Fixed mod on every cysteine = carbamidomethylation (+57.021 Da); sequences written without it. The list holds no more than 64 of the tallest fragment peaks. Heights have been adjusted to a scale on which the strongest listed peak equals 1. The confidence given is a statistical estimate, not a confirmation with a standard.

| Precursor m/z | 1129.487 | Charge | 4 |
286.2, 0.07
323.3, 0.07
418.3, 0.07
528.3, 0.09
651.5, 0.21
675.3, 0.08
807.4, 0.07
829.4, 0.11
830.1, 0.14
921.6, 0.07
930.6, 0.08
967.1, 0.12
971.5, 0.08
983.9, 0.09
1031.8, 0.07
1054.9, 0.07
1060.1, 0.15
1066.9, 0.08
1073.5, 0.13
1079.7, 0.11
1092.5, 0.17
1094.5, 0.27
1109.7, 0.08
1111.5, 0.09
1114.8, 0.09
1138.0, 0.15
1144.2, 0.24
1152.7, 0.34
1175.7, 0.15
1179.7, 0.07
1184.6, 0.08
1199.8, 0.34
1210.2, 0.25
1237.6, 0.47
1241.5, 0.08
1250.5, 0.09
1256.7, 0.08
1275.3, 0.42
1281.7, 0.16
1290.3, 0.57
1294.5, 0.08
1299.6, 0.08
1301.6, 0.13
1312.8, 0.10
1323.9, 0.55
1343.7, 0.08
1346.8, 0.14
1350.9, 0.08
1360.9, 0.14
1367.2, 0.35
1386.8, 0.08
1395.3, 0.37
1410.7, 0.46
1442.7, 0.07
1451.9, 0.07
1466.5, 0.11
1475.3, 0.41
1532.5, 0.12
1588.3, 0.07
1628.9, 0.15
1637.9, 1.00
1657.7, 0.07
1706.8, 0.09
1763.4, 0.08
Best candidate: EGVMEFLLANHPLDCPICDQGGECDLQDQSMMFGSDRSR
Estimated confidence: firm
Mods: only the fixed ones
Chemical formula: C185H288N54O66S6
Theoretical neutral mass: 4513.9164 Da
Share of listed intensity explained: 70%
Protein: NADH-ubiquinone oxidoreductase 75 kDa subunit, mitochondrial (NDUFS1, A0ABM5EMY0)
Taxon: Pogona vitticeps
Observed mass: 4513.919 Da
Ions assigned:
286.2  b3
418.3  y3
528.3  b5-H2O
651.5  y11(2+)
675.3  b6-H2O
807.4  y7-NH3
829.4  y14(2+)
930.6  y24(3+)
967.1  y16(2+)
983.9  y25(3+)
1031.8  y17(2+)
1060.1  y18(2+) or y27(3+)
1079.7  y19-H2O(2+)
1092.5  y28(3+)
1138.0  y29(3+)
1152.7  y20(2+)
1210.2  y21(2+)
1237.6  y32(3+)
1241.5  b11
1275.3  y33(3+)
1290.3  y22(2+)
1301.6  y11
1323.9  y34(3+)
1346.8  y23(2+)
1367.2  y35(3+)
1395.3  y24(2+)
1410.7  y36(3+)
1451.9  b13
1475.3  y25(2+)
1532.5  y26(2+)
1628.9  y28-H2O(2+)
1637.9  y28(2+)
1657.7  y14
1763.4  y30(2+)

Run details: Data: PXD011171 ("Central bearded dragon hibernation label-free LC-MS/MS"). Species: Pogona vitticeps. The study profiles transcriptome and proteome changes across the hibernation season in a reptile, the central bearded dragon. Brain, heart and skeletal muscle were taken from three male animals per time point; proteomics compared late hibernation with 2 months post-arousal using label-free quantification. Peptides were produced with trypsin as the protease. The mass spectrometer was Orbitrap Fusion Lumos. Fragment tolerance: 0.5 m/z.